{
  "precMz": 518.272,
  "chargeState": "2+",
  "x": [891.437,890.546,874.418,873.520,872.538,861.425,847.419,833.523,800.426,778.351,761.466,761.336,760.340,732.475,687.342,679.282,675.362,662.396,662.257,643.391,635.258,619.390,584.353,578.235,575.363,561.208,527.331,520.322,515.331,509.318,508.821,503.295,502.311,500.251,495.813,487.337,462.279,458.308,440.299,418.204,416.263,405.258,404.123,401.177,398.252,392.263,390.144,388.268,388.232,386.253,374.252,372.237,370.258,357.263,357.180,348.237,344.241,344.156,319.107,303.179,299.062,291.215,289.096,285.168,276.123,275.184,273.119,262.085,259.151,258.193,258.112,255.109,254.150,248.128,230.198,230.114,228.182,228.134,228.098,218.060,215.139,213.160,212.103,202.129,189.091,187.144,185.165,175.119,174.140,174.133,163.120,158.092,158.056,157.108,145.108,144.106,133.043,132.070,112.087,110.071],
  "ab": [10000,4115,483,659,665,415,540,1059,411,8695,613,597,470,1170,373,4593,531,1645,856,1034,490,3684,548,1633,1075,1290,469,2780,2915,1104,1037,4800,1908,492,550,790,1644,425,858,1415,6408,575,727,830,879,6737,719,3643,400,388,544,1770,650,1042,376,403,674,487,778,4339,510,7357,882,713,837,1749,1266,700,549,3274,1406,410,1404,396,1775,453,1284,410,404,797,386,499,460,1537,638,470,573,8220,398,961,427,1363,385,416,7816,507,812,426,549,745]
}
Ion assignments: 175.119 = y1, 418.204 = y4, 578.235 = y5, 679.282 = y6, 778.351 = y7, 258.193 = b1, 357.263 = b2, 458.308 = b3, 675.362 = b5, 861.425 = b7, 157.108 = y1-H2O, 158.092 = y1-NH3, 273.119 = y2-NH3, 344.156 = y3-NH3, 401.177 = y4-NH3, 561.208 = y5-NH3, 662.257 = y6-NH3, 760.340 = y7-H2O, 440.299 = b3-H2O, 230.198 = a1, 289.096 = internal C(cam)GA, 319.107 = internal TC(cam)G, 390.144 = internal TC(cam)GA, 404.123 = internal C(cam)GAD, 112.087 = imm R-NH3, 133.043 = imm C(cam), 145.108 = whole tag
Candidate peptides:
* (itraq4)-IVTC(cam)GADR | confident
Modifications: an iTRAQ 4-plex tag on the N-terminus and carbamidomethylation on C4; Formula: C39[13C]3H74N13[15N]O14S; Calculated mass: 1034.5301 Da; Matched intensity: 34%; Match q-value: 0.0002

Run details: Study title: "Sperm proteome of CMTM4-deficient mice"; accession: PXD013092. The sample was taken from Mus musculus. Peptides were produced with trypsin as the protease. Acquisition instrument: Q Exactive.